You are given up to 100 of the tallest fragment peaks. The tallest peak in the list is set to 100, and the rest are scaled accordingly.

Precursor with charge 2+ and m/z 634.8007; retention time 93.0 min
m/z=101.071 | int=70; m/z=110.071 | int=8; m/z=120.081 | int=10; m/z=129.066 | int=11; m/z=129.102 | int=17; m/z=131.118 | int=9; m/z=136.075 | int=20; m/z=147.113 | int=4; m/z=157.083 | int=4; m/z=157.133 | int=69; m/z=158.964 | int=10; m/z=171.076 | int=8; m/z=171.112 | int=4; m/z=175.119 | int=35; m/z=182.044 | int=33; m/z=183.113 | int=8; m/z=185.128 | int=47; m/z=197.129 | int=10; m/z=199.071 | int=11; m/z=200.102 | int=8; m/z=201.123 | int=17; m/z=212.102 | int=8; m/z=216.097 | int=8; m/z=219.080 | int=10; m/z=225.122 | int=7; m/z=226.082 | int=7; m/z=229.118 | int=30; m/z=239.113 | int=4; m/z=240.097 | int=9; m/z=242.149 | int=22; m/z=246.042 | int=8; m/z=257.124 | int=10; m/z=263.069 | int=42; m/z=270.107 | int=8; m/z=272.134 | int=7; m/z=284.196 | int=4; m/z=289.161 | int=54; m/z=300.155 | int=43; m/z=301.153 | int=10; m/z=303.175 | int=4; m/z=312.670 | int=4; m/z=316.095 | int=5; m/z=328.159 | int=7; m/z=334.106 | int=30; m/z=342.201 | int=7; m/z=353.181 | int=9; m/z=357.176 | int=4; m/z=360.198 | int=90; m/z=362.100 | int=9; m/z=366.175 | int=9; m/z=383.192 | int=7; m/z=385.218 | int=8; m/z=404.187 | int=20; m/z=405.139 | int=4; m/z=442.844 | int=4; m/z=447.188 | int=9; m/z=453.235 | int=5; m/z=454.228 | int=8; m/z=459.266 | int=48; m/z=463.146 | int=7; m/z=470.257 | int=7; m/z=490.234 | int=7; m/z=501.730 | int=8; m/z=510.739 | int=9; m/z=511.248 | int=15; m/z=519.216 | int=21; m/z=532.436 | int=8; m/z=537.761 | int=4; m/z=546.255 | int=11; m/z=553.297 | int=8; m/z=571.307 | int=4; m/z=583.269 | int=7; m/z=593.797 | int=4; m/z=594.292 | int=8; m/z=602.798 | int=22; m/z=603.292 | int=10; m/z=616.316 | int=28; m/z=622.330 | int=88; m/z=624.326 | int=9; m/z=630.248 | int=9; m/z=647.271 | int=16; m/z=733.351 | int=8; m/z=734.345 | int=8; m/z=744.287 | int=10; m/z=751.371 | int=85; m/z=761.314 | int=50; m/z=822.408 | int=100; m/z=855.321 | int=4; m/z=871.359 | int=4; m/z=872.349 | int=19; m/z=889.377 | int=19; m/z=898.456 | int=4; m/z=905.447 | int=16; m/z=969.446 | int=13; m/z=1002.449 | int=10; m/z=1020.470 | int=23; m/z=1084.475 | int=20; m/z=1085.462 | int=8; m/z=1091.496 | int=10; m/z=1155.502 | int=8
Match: LADM(+15.99)AEYVGQR, very strong
Modifications: oxidation on M4; Chemical formula: C53H85N15O19S; Calculated mass: 1267.5867 Da; Matched intensity: 55%; Bond coverage: 10 of 10; Protein: Oleosin 5 (At3g01570, Q9SS98); Taxon: Arabidopsis thaliana; Precursor neutral mass: 1267.587 Da
Identified fragments:
mz,ion
175.119,y1+
303.175,y2+
360.198,y3+
459.266,y4+
622.330,y5+
751.371,y6+
822.408,y7+
969.446,y8+
1084.475,y9+
1155.502,y10+
185.128,b2+
300.155,b3+
447.188,b4+
647.271,b6+
733.351,y6-H2O+
734.345,y6-NH3+
905.447,y8-CH4SO+
1020.470,y9-CH4SO+
383.192,b4-CH4SO+
454.228,b5-CH4SO+
583.269,b6-CH4SO+
157.133,a2+
602.798,parent-CH4SO++
219.080,M(+15.99)A internal
263.069,DM(+15.99) internal
334.106,ADM(+15.99) internal
463.146,DM(+15.99)AE internal
101.071,imm(Q)
136.075,imm(Y)
Probable second peptide in the scan: IDLQTAQQLQNQDDNR (3+), giving b2+ 229.118, y2+ 289.161, b3+ 342.201, y3+ 404.187, b4+ 470.257, y4+ 519.216, b5+ 571.307, y6+ 761.314, y7+ 889.377, b8+ 898.456

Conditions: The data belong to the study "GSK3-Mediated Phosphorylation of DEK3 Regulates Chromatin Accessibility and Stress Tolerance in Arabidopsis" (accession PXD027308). The sample analysed here came from Arabidopsis thaliana. The sample: material: seedling nuclei; time: 10 days old; genotype: DEK3 T313D-GFP (phospho-mimic); treatment: GFP immunoprecipitation; extract: anti-GFP pull-down of cross-linked nuclear extract. Protein digestion was performed with trypsin. Instrument = Q Exactive; fragmentation = HCD.